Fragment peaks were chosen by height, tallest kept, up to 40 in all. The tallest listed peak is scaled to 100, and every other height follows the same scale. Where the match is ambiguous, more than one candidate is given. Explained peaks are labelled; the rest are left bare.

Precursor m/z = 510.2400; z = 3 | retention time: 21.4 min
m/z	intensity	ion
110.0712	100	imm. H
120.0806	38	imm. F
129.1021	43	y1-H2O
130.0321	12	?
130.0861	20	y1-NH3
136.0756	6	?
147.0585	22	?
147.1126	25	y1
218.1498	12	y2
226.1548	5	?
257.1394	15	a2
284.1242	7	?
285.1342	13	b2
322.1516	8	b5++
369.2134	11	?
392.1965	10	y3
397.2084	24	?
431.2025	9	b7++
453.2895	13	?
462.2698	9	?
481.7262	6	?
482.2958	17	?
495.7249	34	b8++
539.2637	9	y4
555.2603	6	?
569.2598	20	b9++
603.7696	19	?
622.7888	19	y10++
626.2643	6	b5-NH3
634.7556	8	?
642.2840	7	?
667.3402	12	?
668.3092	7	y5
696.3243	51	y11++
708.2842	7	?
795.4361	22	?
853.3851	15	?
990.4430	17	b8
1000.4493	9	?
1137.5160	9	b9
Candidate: HFSRDFAEFC(pam)AK
Certainty: fairly confident
Competing matches: -
Chemical formula: C69H97N19O19S; Monoisotopic mass: 1527.6929 Da; Mass error: +3.5 ppm; Matched intensity: 66%; Bond coverage: 8 of 11; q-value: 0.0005; Protein's organism: Akkermansia muciniphila; Order not shown by the fragments: S3-D5, F6-A7

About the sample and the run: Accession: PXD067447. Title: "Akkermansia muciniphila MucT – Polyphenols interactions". Source organism: Akkermansia muciniphila ATCC BAA-835. Conditions of this sample: strain: MucT (ATCC BAA-835); material: cells; medium: basal medium; treatment: vehicle control; time: 21 h. The digesting enzyme was trypsin. Mass spectrometer: Orbitrap Exploris 480. Fragmentation method: HCD.